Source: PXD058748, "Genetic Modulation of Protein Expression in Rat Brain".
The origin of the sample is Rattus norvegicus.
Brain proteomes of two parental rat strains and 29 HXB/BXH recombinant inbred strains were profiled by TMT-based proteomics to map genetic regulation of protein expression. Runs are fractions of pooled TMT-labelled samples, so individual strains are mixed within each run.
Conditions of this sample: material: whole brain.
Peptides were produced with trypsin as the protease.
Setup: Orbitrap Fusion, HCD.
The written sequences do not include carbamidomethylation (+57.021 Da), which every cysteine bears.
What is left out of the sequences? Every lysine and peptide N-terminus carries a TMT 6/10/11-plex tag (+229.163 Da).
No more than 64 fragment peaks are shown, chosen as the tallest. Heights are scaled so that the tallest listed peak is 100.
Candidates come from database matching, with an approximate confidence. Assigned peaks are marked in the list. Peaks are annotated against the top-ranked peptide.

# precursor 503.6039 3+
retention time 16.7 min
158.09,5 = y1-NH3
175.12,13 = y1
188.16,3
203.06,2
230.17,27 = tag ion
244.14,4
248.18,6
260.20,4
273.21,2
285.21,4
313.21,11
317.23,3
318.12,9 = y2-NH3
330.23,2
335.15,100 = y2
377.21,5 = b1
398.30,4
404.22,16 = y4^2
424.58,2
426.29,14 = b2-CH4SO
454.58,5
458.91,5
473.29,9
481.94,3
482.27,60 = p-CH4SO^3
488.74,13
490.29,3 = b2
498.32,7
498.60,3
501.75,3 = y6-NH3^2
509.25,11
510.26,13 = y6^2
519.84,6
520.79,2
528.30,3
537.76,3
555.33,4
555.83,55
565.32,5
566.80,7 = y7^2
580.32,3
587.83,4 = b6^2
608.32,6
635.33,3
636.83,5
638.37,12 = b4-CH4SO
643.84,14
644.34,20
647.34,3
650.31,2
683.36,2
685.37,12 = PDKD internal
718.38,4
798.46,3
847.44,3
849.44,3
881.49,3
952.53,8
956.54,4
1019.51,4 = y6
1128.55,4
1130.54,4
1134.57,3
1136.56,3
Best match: M[+15.9949]LPDKDCR (prob. 99%)
Modified residues: oxidation on M1; Calculated monoisotopic mass: 1507.7893 Da; Error: +0.4 ppm; Share of listed intensity explained: 52%; Observed mass: 1507.790 Da; Stretches of unproven order: P3-D4, K5-D6